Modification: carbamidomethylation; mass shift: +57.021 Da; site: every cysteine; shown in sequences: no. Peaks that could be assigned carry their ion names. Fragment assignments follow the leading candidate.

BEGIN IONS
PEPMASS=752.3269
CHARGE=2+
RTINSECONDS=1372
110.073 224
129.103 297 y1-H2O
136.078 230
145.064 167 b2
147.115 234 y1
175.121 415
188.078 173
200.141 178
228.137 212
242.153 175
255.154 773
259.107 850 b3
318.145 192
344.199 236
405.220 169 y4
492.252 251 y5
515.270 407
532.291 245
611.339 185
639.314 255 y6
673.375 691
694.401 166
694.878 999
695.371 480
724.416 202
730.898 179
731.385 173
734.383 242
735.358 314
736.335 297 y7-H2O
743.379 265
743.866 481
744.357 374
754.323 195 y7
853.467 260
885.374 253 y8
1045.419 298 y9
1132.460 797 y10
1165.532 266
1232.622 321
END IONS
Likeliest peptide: SGNISCMDFSSNGK
Confidence: near certain, 99%
Mods: only the fixed ones
Molecular formula: C59H94N18O24S2
Monoisotopic mass: 1502.6130 Da
Mass error: +17.5 ppm
Share of listed intensity explained: 31%
Source protein: Transducin beta-like protein 2 (TBL2, Q9Y4P3)
Residues: 90-103
Taxon: Homo sapiens
Termini: one end was not made by the enzyme
Order not fixed by the main ion series: S1-G2, S11-G13

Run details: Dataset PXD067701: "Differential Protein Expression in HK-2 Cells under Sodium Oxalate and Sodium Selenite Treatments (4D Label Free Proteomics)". The sample originates from Homo sapiens. Human proximal tubular HK-2 cells were exposed to sodium oxalate (with sodium selenite also studied) to investigate oxalate-induced injury and ferroptosis by label-free proteomics. These runs hold untreated HK-2 cells and sodium oxalate-treated cells, three replicates each. Conditions of this sample: strain: HK-2; material: cells; treatment: sodium oxalate. The enzyme used for digestion was trypsin. Precursors were fragmented using HCD; instrument: Q Exactive.